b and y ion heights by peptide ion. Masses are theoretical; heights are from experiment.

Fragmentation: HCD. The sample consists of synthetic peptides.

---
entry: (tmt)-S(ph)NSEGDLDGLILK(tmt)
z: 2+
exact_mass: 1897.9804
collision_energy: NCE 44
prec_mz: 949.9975
mz: [376.276,397.169,489.360,602.444,715.528,772.549,887.576,899.335,1000.660]
intensity: [100,9,64,24,6,32,8,7,6]
annotation: ["y1+","b1+","y2+","y3+","y4+","y5+","y6+","b6+","y7+"]

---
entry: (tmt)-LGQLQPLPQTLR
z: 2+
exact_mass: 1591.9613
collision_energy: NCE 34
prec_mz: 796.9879
mz: [175.119,288.203,343.254,389.251,400.276,517.309,528.334,614.362,641.418,727.446,769.477,824.499,866.530,952.557,979.614,1065.641,1193.700,1250.722,1305.773,1418.857]
intensity: [36,7,52,4,24,3,56,37,45,4,100,88,8,28,59,21,9,53,4,10]
annotation: ["y1+","y2+","b1+","y3+","b2+","y4+","b3+","y5+","b4+","y6+","b5+","y7+","b6+","y8+","b7+","y9+","y10+","y11+","b10+","b11+"]

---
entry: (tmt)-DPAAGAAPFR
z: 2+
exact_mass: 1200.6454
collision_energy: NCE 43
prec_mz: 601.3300
mz: [175.119,322.187,345.197,419.240,442.250,490.277,513.287,561.314,584.324,618.336,641.346,689.373,712.383,760.410,783.420,857.463]
intensity: [40,2,97,17,7,6,15,3,10,8,34,9,32,7,14,100]
annotation: ["y1+","y2+","b1+","y3+","b2+","y4+","b3+","y5+","b4+","y6+","b5+","y7+","b6+","y8+","b7+","y9+"]

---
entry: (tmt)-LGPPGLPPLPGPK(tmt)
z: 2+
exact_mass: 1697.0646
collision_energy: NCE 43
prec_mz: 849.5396
mz: [343.254,376.276,400.276,467.800,473.328,497.328,530.350,627.403,651.403,740.487,764.487,837.540,861.540,934.592]
intensity: [37,10,46,4,39,15,23,100,47,7,26,7,2,18]
annotation: ["b1+","y1+","b2+","y7++","y2+","b3+","y3+","y4+","b5+","y5+","b6+","y6+","b7+","y7+"]

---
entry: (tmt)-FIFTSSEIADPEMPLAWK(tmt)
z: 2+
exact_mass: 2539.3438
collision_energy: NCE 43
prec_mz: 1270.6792
mz: [376.276,377.239,490.323,562.355,633.392,637.391,738.439,825.471,843.529,912.503,1041.545,1154.630,1200.665,1340.694]
intensity: [39,100,55,34,24,29,15,10,31,11,29,8,11,10]
annotation: ["y1+","b1+","b2+","y2+","y3+","b3+","b4+","b5+","y5+","b6+","b7+","b8+","y8+","b10+"]

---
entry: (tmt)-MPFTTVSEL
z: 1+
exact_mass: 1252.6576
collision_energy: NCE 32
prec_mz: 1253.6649
mz: [348.177,361.211,458.263,605.332,706.380,807.427,893.461,906.496,993.528,1122.570]
intensity: [3,100,10,29,34,49,14,31,17,14]
annotation: ["y3+","b1+","b2+","b3+","b4+","b5+","y8+","b6+","b7+","b8+"]

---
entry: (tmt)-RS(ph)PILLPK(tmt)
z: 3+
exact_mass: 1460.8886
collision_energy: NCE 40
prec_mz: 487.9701
mz: [193.639,237.168,277.138,376.276,382.207,386.271,438.749,473.328,495.291,586.413,699.497,876.491,909.633]
intensity: [9,13,18,29,17,4,13,100,3,11,6,1,3]
annotation: ["b1++","y2++","b2++","y1+","b4++","b1+","b5++","y2+","b6++","y3+","y4+","b5+","y6+"]

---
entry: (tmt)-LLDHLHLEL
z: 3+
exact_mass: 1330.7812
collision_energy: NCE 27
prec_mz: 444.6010
mz: [132.102,261.145,343.254,354.716,381.219,411.258,456.338,479.787,511.287,536.329,571.365,600.851,624.372,708.424,821.508]
intensity: [18,2,3,8,2,6,2,100,1,31,15,43,2,8,22]
annotation: ["y1+","y2+","b1+","b4++","y6++","b5++","b2+","b6++","y4+","b7++","b3+","b8++","y5+","b4+","b5+"]

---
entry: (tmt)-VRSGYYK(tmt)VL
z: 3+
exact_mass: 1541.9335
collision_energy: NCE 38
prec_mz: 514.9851
mz: [132.102,231.170,243.174,286.690,315.200,329.239,396.732,478.264,485.340,588.428,607.858,656.893,706.427,751.492,792.457,914.555,955.520,971.576,1058.608]
intensity: [26,54,62,22,22,24,18,30,8,100,22,46,6,56,14,10,34,12,18]
annotation: ["y1+","y2+","b2++","b3++","b4++","b1+","b5++","b6++","b2+","y3+","y8++","b7++","b8++","y4+","b5+","y5+","b6+","y6+","y7+"]

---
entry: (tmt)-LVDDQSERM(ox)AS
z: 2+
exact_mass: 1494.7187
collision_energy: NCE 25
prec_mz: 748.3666
mz: [324.122,343.254,442.323,480.223,557.350,586.809,660.327,672.377,695.845,800.435,824.357,939.384,1016.510,1054.411,1153.479]
intensity: [4,30,20,19,96,27,16,100,43,8,56,46,20,9,12]
annotation: ["y3+","b1+","b2+","y4+","b3+","b8++","b9++","b4+","b10++","b5+","y7+","y8+","b7+","y9+","y10+"]

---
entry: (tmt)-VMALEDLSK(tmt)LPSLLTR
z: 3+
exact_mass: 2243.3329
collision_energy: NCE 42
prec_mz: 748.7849
mz: [175.119,276.167,329.239,389.251,460.279,502.335,531.316,578.884,589.367,622.400,644.400,678.942,686.420,723.426,736.456,773.443,779.968,799.504,800.977,857.519,872.010,888.470,893.038,928.552,958.558,1001.554,1035.618,1088.586,1156.761,1243.794,1356.878,1600.947]
intensity: [80,15,100,11,70,7,70,9,8,15,39,76,82,48,15,24,34,28,8,9,18,68,14,6,24,12,5,11,4,8,7,3]
annotation: ["y1+","y2+","b1+","y3+","b2+","y4+","b3+","y8++","y5+","y9++","b4+","y10++","y6+","b9++","y11++","b5+","b10++","y7+","y12++","y13++","b12++","b6+","y14++","b13++","y15++","b7+","b15++","b8+","y8+","y9+","y10+","y12+"]

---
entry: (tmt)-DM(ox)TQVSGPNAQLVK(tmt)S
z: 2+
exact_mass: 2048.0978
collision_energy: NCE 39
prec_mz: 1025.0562
mz: [345.197,463.308,492.233,562.376,593.280,675.460,721.339,728.920,803.519,820.407,874.556,907.439,964.461,972.535,1085.652,1142.673,1229.705,1328.774,1456.832]
intensity: [100,99,9,50,10,38,29,2,17,19,13,10,10,2,16,20,17,6,5]
annotation: ["b1+","y2+","b2+","y3+","b3+","y4+","b4+","y12++","y5+","b5+","y6+","b6+","b7+","b14++","y8+","y9+","y10+","y11+","y12+"]